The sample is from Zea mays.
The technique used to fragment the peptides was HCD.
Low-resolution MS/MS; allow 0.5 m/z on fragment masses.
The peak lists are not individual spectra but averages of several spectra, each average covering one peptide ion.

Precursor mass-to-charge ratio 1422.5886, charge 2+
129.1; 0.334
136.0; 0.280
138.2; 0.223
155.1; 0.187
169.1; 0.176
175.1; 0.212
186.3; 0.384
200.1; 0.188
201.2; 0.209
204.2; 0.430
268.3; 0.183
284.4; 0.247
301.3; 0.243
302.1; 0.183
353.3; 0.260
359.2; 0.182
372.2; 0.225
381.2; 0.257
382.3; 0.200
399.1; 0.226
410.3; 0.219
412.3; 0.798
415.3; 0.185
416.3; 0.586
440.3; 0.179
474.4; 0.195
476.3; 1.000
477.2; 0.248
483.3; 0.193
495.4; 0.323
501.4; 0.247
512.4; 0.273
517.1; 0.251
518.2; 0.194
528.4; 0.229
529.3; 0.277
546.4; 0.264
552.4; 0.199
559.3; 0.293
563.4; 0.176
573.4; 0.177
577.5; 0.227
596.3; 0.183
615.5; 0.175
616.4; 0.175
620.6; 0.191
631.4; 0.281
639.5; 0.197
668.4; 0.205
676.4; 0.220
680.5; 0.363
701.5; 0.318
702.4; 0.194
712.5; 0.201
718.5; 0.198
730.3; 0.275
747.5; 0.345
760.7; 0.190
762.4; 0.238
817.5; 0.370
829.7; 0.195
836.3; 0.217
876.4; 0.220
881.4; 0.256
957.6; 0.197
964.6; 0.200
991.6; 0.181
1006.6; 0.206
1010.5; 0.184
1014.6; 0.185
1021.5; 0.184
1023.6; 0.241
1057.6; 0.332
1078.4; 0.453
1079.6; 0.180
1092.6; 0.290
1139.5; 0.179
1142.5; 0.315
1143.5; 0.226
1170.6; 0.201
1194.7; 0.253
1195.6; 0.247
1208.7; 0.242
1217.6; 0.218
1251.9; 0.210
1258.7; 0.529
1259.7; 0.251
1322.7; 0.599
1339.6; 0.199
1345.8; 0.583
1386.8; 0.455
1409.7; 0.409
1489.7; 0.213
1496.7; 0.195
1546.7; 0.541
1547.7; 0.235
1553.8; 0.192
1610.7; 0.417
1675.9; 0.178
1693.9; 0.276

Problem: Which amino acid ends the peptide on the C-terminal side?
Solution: It is arginine (R).

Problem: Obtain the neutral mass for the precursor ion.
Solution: 2843.163 Da, which is the difference m/z − 1.00728 multiplied by 2.

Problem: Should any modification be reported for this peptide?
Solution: Yes, list oxidation on M19, oxidation on M24 and oxidation on M27.

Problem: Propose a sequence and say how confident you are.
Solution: NADDIFAEFFGGSSPFGGM[Oxidation]GGSGM[Oxidation]PGM[Oxidation]R
Match probability: 0.99

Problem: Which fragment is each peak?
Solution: 169.1 -> b2-NH3 | 175.1 -> y1 | 186.3 -> b2 | 284.4 -> b3-NH3 | 301.3 -> b3 | 399.1 -> b4-NH3 | 416.3 -> b4 | 476.3 -> y4 | 477.2 -> y4 isotope | 501.4 -> a5 | 512.4 -> b5-NH3 | 529.3 -> b5 | 676.4 -> b6 | 680.5 -> y6 | 730.3 -> b7-NH3 | 747.5 -> b7 | 876.4 -> b8 | 881.4 -> y9 | 1006.6 -> b9-NH3 | 1010.5 -> y10-H2O | 1023.6 -> b9 | 1142.5 -> y12 | 1143.5 -> y12 isotope | 1170.6 -> b10 | 1386.8 -> y14

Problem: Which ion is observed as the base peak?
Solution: m/z: 476.3 | Ion: y4 | Description: the last 4 residues (PGMR), charge 1+

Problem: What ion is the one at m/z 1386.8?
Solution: m/z 1386.8: y14, the last 14 residues (PFGGMGGSGMPGMR), charge 1+.

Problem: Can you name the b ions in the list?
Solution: b2, b3, b4, b5, b6, b7, b8, b9 and b10.